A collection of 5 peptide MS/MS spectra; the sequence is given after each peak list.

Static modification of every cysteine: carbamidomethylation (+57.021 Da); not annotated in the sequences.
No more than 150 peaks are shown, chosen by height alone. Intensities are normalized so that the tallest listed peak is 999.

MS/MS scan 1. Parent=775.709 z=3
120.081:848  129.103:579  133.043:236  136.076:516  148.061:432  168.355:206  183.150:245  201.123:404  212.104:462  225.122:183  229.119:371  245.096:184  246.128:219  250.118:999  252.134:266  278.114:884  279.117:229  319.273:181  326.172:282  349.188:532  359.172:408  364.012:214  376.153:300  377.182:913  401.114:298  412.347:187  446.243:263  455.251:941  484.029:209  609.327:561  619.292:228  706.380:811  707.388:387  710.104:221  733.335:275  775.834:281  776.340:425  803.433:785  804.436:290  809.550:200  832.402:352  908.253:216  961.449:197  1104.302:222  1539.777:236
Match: NYVPNFPYNVEAGGPPPGPPLE (confidence 90%)
Chemical formula: C109H153N25O32 | Bonds covered: 8 of 21 | Observed mass: 2324.105 Da | Specificity: one end was not made by the enzyme
Annotation:
120.081: immonium F
136.076: immonium Y
148.061: y(1)+
201.123: VE-CO internal
212.104: PN internal
229.119: VE internal
250.118: a(2)+
252.134: GPP internal
278.114: b(2)+
279.117: b(2)+ isotope
349.188: a(3)+
359.172: b(3)-H2O+
377.182: b(3)+
446.243: PPPGP internal
455.251: y(4)+
609.327: y(6)+
619.292: PNFPY internal
706.380: y(7)+
707.388: y(7)+ isotope
733.335: PNFPYN internal
803.433: y(8)+
804.436: y(8)+ isotope
832.402: b(7)+

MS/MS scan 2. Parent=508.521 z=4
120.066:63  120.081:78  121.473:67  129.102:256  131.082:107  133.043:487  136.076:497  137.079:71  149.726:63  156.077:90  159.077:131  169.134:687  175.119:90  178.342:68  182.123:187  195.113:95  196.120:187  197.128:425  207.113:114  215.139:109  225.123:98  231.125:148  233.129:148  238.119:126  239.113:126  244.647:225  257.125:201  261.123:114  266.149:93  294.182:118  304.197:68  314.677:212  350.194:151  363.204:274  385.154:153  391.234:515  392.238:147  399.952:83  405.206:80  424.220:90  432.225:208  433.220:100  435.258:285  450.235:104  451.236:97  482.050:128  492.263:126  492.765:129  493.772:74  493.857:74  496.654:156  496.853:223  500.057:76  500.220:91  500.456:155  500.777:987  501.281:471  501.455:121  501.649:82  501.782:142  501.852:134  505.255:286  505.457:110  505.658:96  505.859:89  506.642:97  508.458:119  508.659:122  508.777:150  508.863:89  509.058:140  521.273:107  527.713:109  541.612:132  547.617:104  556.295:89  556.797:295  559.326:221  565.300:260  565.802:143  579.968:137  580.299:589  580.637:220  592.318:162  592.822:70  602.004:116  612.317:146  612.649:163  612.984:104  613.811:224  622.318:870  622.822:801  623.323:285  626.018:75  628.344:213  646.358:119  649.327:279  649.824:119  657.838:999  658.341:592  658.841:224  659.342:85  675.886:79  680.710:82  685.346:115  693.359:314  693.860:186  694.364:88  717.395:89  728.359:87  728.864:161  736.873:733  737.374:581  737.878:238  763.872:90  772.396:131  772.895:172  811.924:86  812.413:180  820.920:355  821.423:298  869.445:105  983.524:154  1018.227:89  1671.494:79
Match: PVPPPASAANEPNAKRQRM (confidence 99%)
Chemical formula: C86H143N29O26S | Bonds covered: 10 of 18 | Observed mass: 2030.055 Da | Specificity: one end was not made by the enzyme
Annotation:
131.082: AS-CO internal
159.077: AS internal
169.134: a(2)+
195.113: PP internal
197.128: b(2)+
257.125: AAN internal
266.149: PPA internal
294.182: b(3)+
363.204: PPPA internal
391.234: b(4)+
392.238: b(4)+ isotope
424.220: PPASA internal
450.235: PPPAS internal
492.263: y(8)-NH3++
492.765: y(8)-NH3++ isotope
500.777: y(8)++
501.281: y(8)++ isotope
501.782: y(8)++ 2nd isotope
521.273: PPPASA internal
547.617: y(15)+++
556.295: y(9)-H2O++
559.326: b(6)+
565.300: y(9)++
565.802: y(9)++ isotope
579.968: y(16)+++
612.317: y(17)+++
612.649: y(17)+++ isotope
612.984: y(17)+++ 2nd isotope
613.811: y(10)-NH3++
622.318: y(10)++
622.822: y(10)++ isotope
623.323: y(10)++ 2nd isotope
628.344: b(7)-H2O+
646.358: b(7)+
649.327: y(11)-NH3++
649.824: y(11)-NH3++ isotope
657.838: y(11)++
658.341: y(11)++ isotope
658.841: y(11)++ 2nd isotope
659.342: y(11)++ 3rd isotope
693.359: y(12)++
693.860: y(12)++ isotope
694.364: y(12)++ 2nd isotope
717.395: b(8)+
728.359: y(13)-NH3++
736.873: y(13)++
737.374: y(13)++ isotope
737.878: y(13)++ 2nd isotope
763.872: y(14)-NH3++
772.396: y(14)++
772.895: y(14)++ isotope
811.924: y(15)-H2O++
812.413: y(15)-NH3++
820.920: y(15)++
821.423: y(15)++ isotope
869.445: y(16)++
983.524: y(8)-NH3+

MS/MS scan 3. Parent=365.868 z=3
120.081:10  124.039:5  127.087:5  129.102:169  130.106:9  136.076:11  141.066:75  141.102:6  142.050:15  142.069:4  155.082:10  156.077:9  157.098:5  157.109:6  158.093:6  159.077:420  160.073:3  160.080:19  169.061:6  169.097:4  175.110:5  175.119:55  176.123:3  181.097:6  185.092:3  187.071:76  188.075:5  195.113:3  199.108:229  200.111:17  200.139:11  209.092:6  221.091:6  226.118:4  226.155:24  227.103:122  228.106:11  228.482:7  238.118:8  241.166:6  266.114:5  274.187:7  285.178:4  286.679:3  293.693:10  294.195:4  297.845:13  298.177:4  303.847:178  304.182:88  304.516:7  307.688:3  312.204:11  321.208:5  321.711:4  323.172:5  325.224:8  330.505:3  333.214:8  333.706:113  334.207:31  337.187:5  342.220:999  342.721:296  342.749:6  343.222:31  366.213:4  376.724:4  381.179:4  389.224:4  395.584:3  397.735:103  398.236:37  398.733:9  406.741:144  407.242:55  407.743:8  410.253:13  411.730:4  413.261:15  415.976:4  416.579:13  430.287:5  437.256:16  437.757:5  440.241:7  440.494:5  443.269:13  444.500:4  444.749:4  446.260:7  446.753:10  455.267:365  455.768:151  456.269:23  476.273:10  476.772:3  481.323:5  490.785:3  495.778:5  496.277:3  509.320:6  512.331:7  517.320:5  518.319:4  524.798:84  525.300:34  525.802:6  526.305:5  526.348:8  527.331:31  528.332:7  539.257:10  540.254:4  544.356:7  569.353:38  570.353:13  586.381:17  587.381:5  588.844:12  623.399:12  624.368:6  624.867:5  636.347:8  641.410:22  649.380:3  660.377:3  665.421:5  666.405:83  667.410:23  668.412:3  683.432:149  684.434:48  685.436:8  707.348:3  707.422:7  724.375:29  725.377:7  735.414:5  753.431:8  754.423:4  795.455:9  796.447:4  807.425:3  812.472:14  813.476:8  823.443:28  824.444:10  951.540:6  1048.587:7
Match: DAPEPGVRVR (confidence 99%)
Chemical formula: C46H78N16O15 | Bonds covered: 8 of 9 | Observed mass: 1094.582 Da | Specificity: one end was not made by the enzyme
Annotation:
127.087: PG-CO internal
129.102: GV-CO internal
130.106: GV-CO internal isotope
141.102: AP-CO internal
155.082: PG internal
157.098: GV internal
157.109: y(1)-H2O+
158.093: y(1)-NH3+
159.077: a(2)+
160.080: a(2)+ isotope
169.061: b(2)-H2O+
169.097: AP internal
175.119: y(1)+
176.123: y(1)+ isotope
187.071: b(2)+
188.075: b(2)+ isotope
199.108: PE-CO internal
200.111: PE-CO internal isotope
209.092: PE-H2O internal
227.103: PE internal
228.106: PE internal isotope
266.114: b(3)-H2O+
274.187: y(2)+
285.178: y(5)-NH3++
293.693: y(5)++
294.195: y(5)++ isotope
303.847: y(8)+++
304.182: y(8)+++ isotope
304.516: y(8)+++ 2nd isotope
333.706: y(6)-NH3++
334.207: y(6)-NH3++ isotope
342.220: y(6)++
342.721: y(6)++ isotope
343.222: y(6)++ 2nd isotope
381.179: PEPG internal
397.735: y(7)-H2O++
398.236: y(7)-H2O++ isotope
406.741: y(7)++
407.242: y(7)++ isotope
407.743: y(7)++ 2nd isotope
410.253: PGVR internal
413.261: y(3)-NH3+
430.287: y(3)+
446.260: y(8)-H2O++
446.753: y(8)-NH3++
455.267: y(8)++
455.768: y(8)++ isotope
456.269: y(8)++ 2nd isotope
490.785: y(9)++
509.320: PGVRV internal
512.331: y(4)-NH3+
569.353: y(5)-NH3+
570.353: y(5)-NH3+ isotope
586.381: y(5)+
587.381: y(5)+ isotope
636.347: PEPGVR internal
666.405: y(6)-NH3+
667.410: y(6)-NH3+ isotope
668.412: y(6)-NH3+ 2nd isotope
683.432: y(6)+
684.434: y(6)+ isotope
685.436: y(6)+ 2nd isotope
795.455: y(7)-NH3+
812.472: y(7)+
813.476: y(7)+ isotope

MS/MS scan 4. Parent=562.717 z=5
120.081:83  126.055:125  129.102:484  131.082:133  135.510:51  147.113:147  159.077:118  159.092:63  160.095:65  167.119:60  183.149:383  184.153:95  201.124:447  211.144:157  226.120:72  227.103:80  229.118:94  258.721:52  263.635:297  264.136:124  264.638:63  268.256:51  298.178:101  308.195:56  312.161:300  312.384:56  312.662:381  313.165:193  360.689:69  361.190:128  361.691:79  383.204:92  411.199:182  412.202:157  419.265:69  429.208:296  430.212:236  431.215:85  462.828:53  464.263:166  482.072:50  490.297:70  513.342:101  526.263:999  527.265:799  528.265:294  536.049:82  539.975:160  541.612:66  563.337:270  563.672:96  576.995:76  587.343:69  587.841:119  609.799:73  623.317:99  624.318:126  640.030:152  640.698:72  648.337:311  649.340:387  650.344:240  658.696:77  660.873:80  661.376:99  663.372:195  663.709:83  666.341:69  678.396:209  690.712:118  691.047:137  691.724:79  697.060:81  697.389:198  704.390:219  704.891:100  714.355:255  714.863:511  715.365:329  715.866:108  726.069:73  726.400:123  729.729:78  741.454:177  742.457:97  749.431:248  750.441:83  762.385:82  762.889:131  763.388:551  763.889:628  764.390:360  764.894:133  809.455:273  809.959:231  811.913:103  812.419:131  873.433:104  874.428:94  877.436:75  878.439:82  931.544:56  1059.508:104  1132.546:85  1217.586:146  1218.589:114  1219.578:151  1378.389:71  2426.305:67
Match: DISLKIAPPEQPLSFGGKNKQAAGSKK (confidence 90%)
Chemical formula: C125H209N35O38 | Bonds covered: 10 of 26 | Observed mass: 2808.549 Da | Specificity: one end was not made by the enzyme
Annotation:
120.081: immonium F
129.102: y(1)-H2O+
147.113: y(1)+
201.124: a(2)+
229.118: b(2)+
419.265: y(4)+
490.297: y(5)+
539.975: y(16)+++
587.343: y(12)++
660.873: y(13)++
661.376: y(13)++ isotope
704.390: y(14)++
704.891: y(14)++ isotope
741.454: b(7)+
742.457: b(7)+ isotope
809.455: y(16)++
809.959: y(16)++ isotope
931.544: y(9)+

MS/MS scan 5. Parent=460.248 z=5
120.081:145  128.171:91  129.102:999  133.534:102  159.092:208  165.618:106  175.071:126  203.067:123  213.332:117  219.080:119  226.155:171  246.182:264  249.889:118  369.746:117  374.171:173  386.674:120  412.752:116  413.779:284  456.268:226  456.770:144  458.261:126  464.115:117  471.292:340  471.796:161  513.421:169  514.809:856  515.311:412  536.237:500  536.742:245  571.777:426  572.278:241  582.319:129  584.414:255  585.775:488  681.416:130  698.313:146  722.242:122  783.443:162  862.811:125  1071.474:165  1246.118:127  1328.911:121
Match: DMKHWPFEVVSDGGKPKIKV (confidence 90%)
Chemical formula: C106H165N27O28S | Bonds covered: 8 of 19 | Observed mass: 2296.204 Da | Specificity: one end was not made by the enzyme
Annotation:
120.081: immonium F
159.092: immonium W
175.071: SD-CO internal
203.067: SD internal
219.080: a(2)+
226.155: KP internal
246.182: y(2)+
374.171: PFE internal
413.779: y(8)++
471.292: y(9)++
471.796: y(9)++ isotope
514.809: y(10)++
515.311: y(10)++ isotope
536.237: b(8)++
536.742: b(8)++ isotope
584.414: y(5)+
585.775: b(9)++
698.313: b(5)+
1071.474: b(8)+

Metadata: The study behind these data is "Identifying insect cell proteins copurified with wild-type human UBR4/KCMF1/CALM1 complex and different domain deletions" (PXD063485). The sample under study is from Trichoplusia ni. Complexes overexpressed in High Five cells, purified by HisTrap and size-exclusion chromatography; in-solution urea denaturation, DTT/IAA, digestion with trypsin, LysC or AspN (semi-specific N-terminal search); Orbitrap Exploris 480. Experimental condition: strain: High Five cells; material: purified recombinant human UBR4/KCMF1/CALM1 complex with copurified insect proteins; extract: HisTrap affinity and size-exclusion purification. Proteins were digested with Asp-N. Instrument: Orbitrap Exploris 480 (fragmentation by HCD).